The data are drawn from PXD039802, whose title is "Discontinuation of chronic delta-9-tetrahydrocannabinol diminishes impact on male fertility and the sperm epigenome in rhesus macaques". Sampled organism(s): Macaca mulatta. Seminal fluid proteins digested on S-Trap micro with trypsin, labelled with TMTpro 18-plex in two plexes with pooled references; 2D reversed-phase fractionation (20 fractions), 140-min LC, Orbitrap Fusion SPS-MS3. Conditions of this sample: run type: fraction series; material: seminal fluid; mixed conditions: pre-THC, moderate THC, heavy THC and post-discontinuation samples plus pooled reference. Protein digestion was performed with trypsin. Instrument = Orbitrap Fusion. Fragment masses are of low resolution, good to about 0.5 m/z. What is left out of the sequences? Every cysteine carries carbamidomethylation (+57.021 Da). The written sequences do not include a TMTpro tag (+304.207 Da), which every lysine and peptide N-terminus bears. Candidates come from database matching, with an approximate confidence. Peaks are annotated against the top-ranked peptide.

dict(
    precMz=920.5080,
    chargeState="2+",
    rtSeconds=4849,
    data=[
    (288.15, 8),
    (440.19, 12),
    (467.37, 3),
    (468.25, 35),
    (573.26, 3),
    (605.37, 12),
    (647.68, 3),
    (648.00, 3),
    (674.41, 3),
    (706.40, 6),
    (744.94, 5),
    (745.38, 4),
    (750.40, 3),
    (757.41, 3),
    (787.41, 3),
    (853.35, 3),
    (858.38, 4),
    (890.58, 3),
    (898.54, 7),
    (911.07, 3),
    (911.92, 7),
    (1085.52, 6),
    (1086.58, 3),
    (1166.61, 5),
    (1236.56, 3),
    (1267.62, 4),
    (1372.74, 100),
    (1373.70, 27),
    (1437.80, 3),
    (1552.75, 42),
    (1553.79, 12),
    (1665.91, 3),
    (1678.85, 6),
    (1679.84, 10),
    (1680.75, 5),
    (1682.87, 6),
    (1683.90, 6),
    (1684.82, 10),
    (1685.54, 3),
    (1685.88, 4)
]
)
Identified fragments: y2 at 288.15; a1 at 440.19; b1 at 468.25; y5 at 573.26; b3-NH3 at 605.37; y6 at 674.41; b4 at 750.40; y7 at 787.41; b8 at 1166.61; b9 at 1267.62; y13 at 1372.74; y13 isotope at 1373.70; b11 at 1437.80; b12 at 1552.75; b12 isotope at 1553.79; b13 at 1665.91
Potential peptides:
  YPGQTTTLTGLDIR (prob. 99%)
Modified residues: only the fixed ones | Calculated mass: 1839.0063 Da | Mass error: -2.6 ppm | Cleavages seen: 8 of 13 | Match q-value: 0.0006 | Observed mass: 1839.001 Da